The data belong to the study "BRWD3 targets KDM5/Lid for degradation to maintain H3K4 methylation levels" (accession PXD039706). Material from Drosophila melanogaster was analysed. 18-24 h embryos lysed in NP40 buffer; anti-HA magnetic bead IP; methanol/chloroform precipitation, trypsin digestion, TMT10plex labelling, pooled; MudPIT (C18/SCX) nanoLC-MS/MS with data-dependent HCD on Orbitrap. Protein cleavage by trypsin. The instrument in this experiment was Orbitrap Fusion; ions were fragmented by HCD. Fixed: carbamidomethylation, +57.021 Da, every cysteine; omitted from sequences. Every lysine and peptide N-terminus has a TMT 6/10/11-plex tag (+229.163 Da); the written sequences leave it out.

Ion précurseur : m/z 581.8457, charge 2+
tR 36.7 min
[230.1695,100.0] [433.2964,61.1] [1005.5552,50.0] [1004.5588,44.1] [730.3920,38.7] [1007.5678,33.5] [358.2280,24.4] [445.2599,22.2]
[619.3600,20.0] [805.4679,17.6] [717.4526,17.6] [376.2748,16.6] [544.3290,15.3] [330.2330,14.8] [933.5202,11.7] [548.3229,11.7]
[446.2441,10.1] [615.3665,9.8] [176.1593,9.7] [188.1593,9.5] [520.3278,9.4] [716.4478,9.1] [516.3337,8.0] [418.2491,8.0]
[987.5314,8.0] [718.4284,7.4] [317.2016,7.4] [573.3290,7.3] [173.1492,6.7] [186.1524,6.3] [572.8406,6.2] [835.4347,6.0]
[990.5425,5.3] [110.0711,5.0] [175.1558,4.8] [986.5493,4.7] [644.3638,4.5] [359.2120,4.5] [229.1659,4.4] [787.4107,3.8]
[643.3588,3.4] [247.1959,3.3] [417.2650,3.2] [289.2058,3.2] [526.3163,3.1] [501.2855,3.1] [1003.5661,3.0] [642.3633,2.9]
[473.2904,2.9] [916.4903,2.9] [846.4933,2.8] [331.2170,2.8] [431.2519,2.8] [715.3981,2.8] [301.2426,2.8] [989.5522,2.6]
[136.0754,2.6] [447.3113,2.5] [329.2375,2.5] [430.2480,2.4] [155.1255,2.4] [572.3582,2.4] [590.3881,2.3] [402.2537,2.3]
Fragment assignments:
376.27 y1 +K
433.30 y2 +G
548.32 y3 +D
619.36 y4 +A
718.43 y5 +V
805.47 y6 +S
358.23 b1 +Q
445.26 b2 +S
544.33 b3 +V
615.37 b4 +A
730.39 b5 +D
787.41 b6 +G
526.32 b3-H2O
330.23 a1
417.27 a2
516.33 a3
572.84 parent-H2O++
573.33 parent-NH3++
230.17 tag ion
Proposed peptides:
#1 QSVADGK [99%]
Mods: only the fixed ones; Elemental formula: C44[13C]8H89N11[15N]2O16; Theoretical neutral mass: 1161.6759 Da; Explained intensity: 53%; Protein match: RE18076p (Dmel\CG12011, Q8SZ38); Position in protein: 480-486; Observed mass: 1161.677 Da; Order taken from the database: none